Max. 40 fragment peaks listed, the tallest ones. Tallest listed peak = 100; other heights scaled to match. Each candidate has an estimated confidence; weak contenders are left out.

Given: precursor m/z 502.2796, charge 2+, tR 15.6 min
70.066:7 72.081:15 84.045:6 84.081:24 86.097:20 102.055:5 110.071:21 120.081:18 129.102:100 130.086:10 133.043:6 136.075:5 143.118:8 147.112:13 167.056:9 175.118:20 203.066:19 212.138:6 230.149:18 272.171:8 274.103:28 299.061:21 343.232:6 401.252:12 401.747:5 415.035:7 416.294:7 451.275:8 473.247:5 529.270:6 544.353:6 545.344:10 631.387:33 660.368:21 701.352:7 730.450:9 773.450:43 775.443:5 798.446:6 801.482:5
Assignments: 147.112 y1 | 416.294 y3 | 544.353 y4 | 631.387 y5 | 730.450 y6 | 801.482 y7 | 401.252 y7 2+ | 203.066 b2 | 274.103 b3 | 701.352 b7 | 129.102 y1-H2O | 130.086 y1-NH3 | 72.081 imm(V) | 84.045 imm(Q-NH3) | 84.081 imm(K-NH3) | 86.097 imm(L/I)
Putative peptide: SDAVSQLRK, probability 99%
Mods: none; Elemental formula: C41H74N14O15; Theoretical neutral mass: 1002.5458 Da; Precursor mass error: -1.2 ppm; Explained intensity: 53%; Bond coverage: 7 of 8; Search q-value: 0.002; Protein: Uncharacterized protein (A0A7M7G0T6); Residues: 100-108; Species: Nasonia vitripennis; Measured neutral mass: 1002.545 Da; Stretches of unproven order: S1-D2

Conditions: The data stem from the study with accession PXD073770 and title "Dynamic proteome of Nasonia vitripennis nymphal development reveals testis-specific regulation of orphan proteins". Taxonomy: Nasonia vitripennis. Digest: trypsin. MS used: Q Exactive HF.